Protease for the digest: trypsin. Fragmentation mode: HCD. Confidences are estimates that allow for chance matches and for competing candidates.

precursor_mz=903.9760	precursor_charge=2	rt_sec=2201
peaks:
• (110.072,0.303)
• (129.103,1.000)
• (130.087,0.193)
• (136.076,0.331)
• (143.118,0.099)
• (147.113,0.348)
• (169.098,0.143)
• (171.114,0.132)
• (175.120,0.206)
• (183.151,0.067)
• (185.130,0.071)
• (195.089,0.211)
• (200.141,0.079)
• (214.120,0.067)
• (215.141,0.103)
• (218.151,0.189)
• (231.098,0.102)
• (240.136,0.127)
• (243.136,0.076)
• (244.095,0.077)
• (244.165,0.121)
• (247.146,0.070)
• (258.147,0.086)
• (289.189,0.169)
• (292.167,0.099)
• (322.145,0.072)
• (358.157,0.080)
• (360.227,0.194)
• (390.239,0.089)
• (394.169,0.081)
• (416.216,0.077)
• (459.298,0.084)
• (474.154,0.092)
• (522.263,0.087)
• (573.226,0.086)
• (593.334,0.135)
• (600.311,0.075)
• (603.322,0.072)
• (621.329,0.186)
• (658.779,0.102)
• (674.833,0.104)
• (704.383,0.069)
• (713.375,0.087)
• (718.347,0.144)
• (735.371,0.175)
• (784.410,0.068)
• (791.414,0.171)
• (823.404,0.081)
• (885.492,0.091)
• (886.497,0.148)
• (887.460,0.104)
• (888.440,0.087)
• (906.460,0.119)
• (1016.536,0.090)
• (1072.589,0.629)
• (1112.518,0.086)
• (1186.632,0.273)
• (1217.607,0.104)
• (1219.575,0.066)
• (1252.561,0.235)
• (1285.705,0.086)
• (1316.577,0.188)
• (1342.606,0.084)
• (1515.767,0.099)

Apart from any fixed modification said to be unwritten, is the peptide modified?
No, none to report.

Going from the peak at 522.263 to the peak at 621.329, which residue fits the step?
Between the peaks lies a gap of 99.066, matching valine (V), for which the residue mass is 99.068.

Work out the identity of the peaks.
y1 147.113 | y2 218.151 | y3 289.189 | y4 360.227 | y5 459.298 | y7 704.383 | y8 791.414 | y11 1072.589 | y12 1186.632 | y13 1285.705 | b2 292.167 | b4 522.263 | b5 621.329 | b6 735.371 | b9 1016.536 | b11 1217.607 | b12^2 674.833 | y1-H2O 129.103 | y1-NH3 130.087 | y2-H2O 200.141 | y9-H2O 886.497 | y9-NH3 887.460 | b5-H2O 603.322 | b6-NH3 718.347 | b11-H2O^2 600.311 | a5 593.334 | internal VA-CO 143.118 | internal PA 169.098 | internal VA 171.114 | internal AL 185.130 | internal VN 214.120 | internal TE 231.098 | immonium Y 136.076

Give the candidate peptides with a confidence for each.
KYTEVNPALSNMVAAAK (confidence 99%)